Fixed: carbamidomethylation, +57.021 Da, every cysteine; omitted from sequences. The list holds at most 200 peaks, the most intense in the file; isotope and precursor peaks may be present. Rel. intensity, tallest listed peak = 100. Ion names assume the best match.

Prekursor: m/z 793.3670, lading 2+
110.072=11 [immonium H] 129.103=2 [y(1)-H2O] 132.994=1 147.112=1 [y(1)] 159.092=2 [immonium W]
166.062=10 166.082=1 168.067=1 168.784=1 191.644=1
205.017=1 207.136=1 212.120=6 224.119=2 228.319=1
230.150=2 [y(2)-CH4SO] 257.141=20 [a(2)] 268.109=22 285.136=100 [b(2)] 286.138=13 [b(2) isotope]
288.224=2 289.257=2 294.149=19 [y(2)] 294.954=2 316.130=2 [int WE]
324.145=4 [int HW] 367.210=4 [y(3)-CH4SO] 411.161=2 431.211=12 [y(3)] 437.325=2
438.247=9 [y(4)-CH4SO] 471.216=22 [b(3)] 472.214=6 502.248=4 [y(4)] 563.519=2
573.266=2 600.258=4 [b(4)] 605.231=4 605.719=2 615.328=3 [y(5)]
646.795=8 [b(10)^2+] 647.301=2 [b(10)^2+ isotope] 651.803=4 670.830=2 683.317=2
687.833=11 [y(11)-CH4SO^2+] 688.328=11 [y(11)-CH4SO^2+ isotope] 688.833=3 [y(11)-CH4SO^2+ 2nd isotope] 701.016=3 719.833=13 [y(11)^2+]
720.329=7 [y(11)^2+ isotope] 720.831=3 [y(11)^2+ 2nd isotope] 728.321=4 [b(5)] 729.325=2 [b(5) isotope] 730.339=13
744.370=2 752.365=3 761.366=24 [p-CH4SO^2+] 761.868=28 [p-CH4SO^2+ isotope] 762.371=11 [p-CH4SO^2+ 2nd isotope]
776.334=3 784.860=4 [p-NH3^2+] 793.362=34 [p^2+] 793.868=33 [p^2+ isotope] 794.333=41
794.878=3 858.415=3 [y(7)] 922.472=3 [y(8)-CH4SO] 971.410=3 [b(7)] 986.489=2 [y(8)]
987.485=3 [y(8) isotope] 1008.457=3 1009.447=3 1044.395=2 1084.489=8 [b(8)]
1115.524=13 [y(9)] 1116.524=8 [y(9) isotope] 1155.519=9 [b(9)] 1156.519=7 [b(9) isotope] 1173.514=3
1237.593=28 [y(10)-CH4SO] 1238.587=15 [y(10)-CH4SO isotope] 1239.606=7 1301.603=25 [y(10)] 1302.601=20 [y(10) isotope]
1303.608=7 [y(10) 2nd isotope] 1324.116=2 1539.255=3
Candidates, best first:
* FHWEQDQIAHM(ox)K	99%
Calculated mass: 1584.7143 Da
Error: +3.2 ppm
Bonds covered: 10 of 11
From protein: ATP-binding cassette sub-family F member 2 (ABCF2, Q9UG63)
Location: 328-339
Neutral mass: 1584.719 Da
Order taken from the database: D6-Q7

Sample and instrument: The sample was prepared from Homo sapiens. Protease used: trypsin. Fragmentation mode: HCD.